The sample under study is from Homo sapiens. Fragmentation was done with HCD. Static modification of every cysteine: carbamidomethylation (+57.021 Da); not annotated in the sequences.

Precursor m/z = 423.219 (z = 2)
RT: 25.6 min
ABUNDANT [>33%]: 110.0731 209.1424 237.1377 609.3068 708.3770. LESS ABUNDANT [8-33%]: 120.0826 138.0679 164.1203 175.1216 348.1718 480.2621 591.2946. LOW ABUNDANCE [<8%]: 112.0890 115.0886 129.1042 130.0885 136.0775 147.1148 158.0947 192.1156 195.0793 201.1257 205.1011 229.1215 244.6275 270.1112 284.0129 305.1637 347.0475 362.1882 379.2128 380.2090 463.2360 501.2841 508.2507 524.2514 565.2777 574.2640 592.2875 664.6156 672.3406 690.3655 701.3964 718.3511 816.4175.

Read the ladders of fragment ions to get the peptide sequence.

The precursor at m/z 423.219, charge 2+, has a neutral mass of 844.423 Da.

The y-ion series, read from the C-terminus, with a start of 19.018 (water plus a proton):
y1 175.1216: +156.1038 = R
y3 379.2128: +204.0912 = a gap, perhaps F + G
y4 480.2621: +101.0493 = T
y5 609.3068: +129.0447 = E
y6 708.3770: +99.0702 = V
Going from the last y ion to the whole peptide (MH+): 137.05 = H

b ions: N-terminus first, starting mass one proton (1.007):
b2 237.1377: +236.1304 = a gap, perhaps H + V
b? 524.2514: +287.1137 = a gap, perhaps T + W
MH+ minus water minus the last b ion: 303.17 = a gap, perhaps F + R

b 524.2514 plus y 379.2128 differs from the neutral mass plus two protons by 57.03 = G
b 524.2514 plus y 175.1216 differs from the neutral mass plus two protons by 147.06 = F

Calculated mass 844.419 Da; matched peptide HVETGFR.

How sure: 0.99
Peaks accounted for: {"imm. H": 110.0731, "imm. R-NH3": 112.0890, "imm. F": 120.0826, "y1-NH3": 158.0947, "y1": 175.1216, "int VE-CO": 201.1257, "int GF": 205.1011, "a2": 209.1424, "int VE": 229.1215, "b2": 237.1377, "y2-NH3": 305.1637, "b3-H2O": 348.1718, "y3-NH3": 362.1882, "y3": 379.2128, "y4-NH3": 463.2360, "y4": 480.2621, "b5": 524.2514, "y5-H2O": 591.2946, "y5": 609.3068, "y6-H2O": 690.3655, "y6": 708.3770}